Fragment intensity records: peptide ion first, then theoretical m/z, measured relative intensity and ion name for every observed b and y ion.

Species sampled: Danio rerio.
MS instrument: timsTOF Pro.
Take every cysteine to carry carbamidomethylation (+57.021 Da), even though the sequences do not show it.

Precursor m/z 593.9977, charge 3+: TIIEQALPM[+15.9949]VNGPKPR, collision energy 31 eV
```
1) 215.139	6 = b2
2) 272.172	8 = y2
3) 277.674	3 = y5^2
4) 328.223	4 = b3
5) 334.696	1 = y6^2
6) 384.230	14 = y7^2
7) 400.267	6 = y3
8) 457.266	1 = b4
9) 457.747	13 = y8^2
10) 497.319	12 = y4
11) 506.274	100 = y9^2
12) 554.341	18 = y5
13) 562.816	4 = y10^2
14) 585.324	7 = b5
15) 598.334	20 = y11^2
16) 656.361	3 = b6
17) 662.364	12 = y12^2
18) 668.384	1 = y6
19) 726.885	8 = y13^2
20) 767.452	7 = y7
21) 769.445	3 = b7
22) 783.427	3 = y14^2
23) 914.488	8 = y8
24) 1011.540	17 = y9
25) 1013.534	8 = b9
26) 1124.625	5 = y10
27) 1195.662	1 = y11
28) 1323.720	1 = y12
```

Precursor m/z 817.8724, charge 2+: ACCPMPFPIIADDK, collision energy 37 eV
```
1) 232.075	34 = b2
2) 262.140	21 = y2
3) 377.167	22 = y3
4) 392.106	100 = b3
5) 448.204	35 = y4
6) 489.158	21 = b4
7) 561.288	56 = y5
8) 620.199	30 = b5
9) 674.372	15 = y6
10) 717.252	22 = b6
11) 771.425	63 = y7
12) 864.320	32 = b7
13) 918.493	13 = y8
14) 1015.546	46 = y9
15) 1146.586	14 = y10
16) 1187.541	22 = b10
17) 1243.639	23 = y11
18) 1258.578	30 = b11
19) 1403.670	5 = y12
```

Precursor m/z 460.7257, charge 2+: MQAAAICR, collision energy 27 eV
```
1) 260.106	25 = b2
2) 331.143	13 = b3
3) 335.150	22 = y2
4) 402.181	6 = b4
5) 448.234	12 = y3
6) 473.218	3 = b5
7) 519.271	42 = y4
8) 586.302	7 = b6
9) 590.308	29 = y5
10) 661.345	100 = y6
11) 789.404	26 = y7
```

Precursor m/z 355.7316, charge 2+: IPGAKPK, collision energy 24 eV
```
1) 244.166	47 = y2
2) 372.261	100 = y3
3) 443.298	59 = y4
4) 500.319	46 = y5
5) 597.372	14 = y6
```

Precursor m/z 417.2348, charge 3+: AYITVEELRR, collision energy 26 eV
```
1) 401.233	100 = y6^2
2) 444.304	48 = y3
3) 449.239	52 = b4
4) 451.756	17 = y7^2
5) 508.298	100 = y8^2
6) 573.347	74 = y4
7) 589.830	83 = y9^2
8) 677.350	83 = b6
9) 702.389	91 = y5
10) 801.458	56 = y6
11) 902.505	46 = y7
```

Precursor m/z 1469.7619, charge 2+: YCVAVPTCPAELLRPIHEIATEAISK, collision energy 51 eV
```
1) 324.101	29 = b2
2) 418.266	63 = y4
3) 494.207	100 = b4
4) 547.309	63 = y5
5) 593.275	53 = b5
6) 648.356	66 = y6
7) 690.328	69 = b6
8) 719.393	76 = y7
9) 832.477	79 = y8
10) 951.406	35 = b8
11) 961.520	16 = y9
12) 1098.579	85 = y10
13) 1248.539	37 = b11
14) 1308.716	85 = y12
15) 1464.817	34 = y13
16) 1474.707	18 = b13
17) 1577.901	18 = y14
18) 1630.808	81 = b14
```

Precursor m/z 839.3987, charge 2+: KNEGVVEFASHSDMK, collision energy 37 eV
```
1) 243.145	64 = b2
2) 278.153	59 = y2
3) 372.188	52 = b3
4) 393.180	69 = y3
5) 429.209	56 = b4
6) 480.212	69 = y4
7) 528.278	100 = b5
8) 627.346	39 = b6
9) 704.303	38 = y6
10) 756.389	75 = b7
11) 775.340	43 = y7
12) 903.457	33 = b8
13) 922.409	34 = y8
14) 1051.451	61 = y9
15) 1150.520	18 = y10
16) 1306.610	97 = y12
```

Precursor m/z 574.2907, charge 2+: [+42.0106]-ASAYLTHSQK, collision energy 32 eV
```
1) 201.087	18 = b2
2) 272.124	60 = b3
3) 275.171	18 = y2
4) 362.203	51 = y3
5) 435.187	43 = b4
6) 499.262	28 = y4
7) 548.271	12 = b5
8) 600.310	100 = y5
9) 649.319	19 = b6
10) 713.394	41 = y6
11) 786.378	11 = b7
12) 873.410	22 = b8
13) 876.457	35 = y7
14) 947.495	18 = y8
15) 1034.526	6 = y9
```

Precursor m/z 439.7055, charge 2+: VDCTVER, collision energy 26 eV
```
1) 304.162	22 = y2
2) 403.230	55 = y3
3) 504.278	89 = y4
4) 664.308	100 = y5
5) 779.335	64 = y6
```